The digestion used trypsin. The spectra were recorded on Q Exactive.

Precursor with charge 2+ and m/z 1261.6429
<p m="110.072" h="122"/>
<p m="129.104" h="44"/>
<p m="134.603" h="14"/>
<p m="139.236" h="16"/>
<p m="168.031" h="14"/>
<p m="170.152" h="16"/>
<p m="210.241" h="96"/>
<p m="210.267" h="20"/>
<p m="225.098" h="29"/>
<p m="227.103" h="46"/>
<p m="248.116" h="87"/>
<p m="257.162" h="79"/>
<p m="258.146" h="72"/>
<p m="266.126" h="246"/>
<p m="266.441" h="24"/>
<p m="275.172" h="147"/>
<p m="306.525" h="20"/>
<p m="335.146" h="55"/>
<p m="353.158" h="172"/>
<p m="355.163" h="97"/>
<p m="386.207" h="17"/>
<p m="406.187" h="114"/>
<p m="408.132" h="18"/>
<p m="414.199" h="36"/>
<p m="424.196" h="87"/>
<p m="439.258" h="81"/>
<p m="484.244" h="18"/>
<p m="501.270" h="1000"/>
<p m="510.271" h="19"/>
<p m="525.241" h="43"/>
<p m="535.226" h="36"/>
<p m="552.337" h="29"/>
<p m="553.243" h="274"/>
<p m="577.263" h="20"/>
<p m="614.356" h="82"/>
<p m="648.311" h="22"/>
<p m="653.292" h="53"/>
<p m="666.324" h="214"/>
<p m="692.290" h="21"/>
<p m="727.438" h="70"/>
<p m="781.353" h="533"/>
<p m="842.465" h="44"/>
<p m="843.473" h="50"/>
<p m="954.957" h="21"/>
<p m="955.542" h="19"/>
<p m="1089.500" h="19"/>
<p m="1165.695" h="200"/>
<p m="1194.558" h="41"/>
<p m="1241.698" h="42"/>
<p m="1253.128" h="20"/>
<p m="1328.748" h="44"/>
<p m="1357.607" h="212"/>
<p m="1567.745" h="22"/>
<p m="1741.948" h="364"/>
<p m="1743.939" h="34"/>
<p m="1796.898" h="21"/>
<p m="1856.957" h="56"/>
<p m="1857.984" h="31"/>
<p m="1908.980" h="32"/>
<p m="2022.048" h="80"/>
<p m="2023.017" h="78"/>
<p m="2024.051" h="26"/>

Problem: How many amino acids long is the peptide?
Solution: The peptide is 23 residues long.

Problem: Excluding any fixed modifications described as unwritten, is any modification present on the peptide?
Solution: No, nothing to report.

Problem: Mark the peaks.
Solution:
m/z 110.072: H immonium
m/z 129.104: y1-H2O
m/z 225.098: HS internal
m/z 227.103: PE internal
m/z 248.116: b3-H2O
m/z 257.162: y2-H2O
m/z 258.146: y2-NH3
m/z 266.126: b3
m/z 275.172: y2
m/z 335.146: b4-H2O
m/z 353.158: b4
m/z 355.163: PEQ internal
m/z 386.207: y3-H2O
m/z 406.187: b5-H2O
m/z 414.199: PSTQ internal
m/z 424.196: b5
m/z 439.258: PIID internal
m/z 484.244: y4-NH3
m/z 501.270: y4
m/z 525.241: a6
m/z 535.226: b6-H2O
m/z 553.243: b6
m/z 577.263: PSTQY internal
m/z 614.356: y5
m/z 648.311: b7-H2O
m/z 666.324: b7
m/z 727.438: y6
m/z 781.353: b8
m/z 842.465: y7
m/z 955.542: y8
m/z 1165.695: y10
m/z 1194.558: b12
m/z 1253.128: p-NH3²⁺
m/z 1328.748: y11
m/z 1357.607: b13
m/z 1567.745: b15
m/z 1741.948: y15
m/z 1856.957: y16
m/z 2022.048: b19

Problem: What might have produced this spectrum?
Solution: GAHSAEIDPSTQYPIIDLLPEQK (confidence 0.99)

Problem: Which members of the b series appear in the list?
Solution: b3, b4, b5, b6, b7, b8, b12, b13, b15 and b19.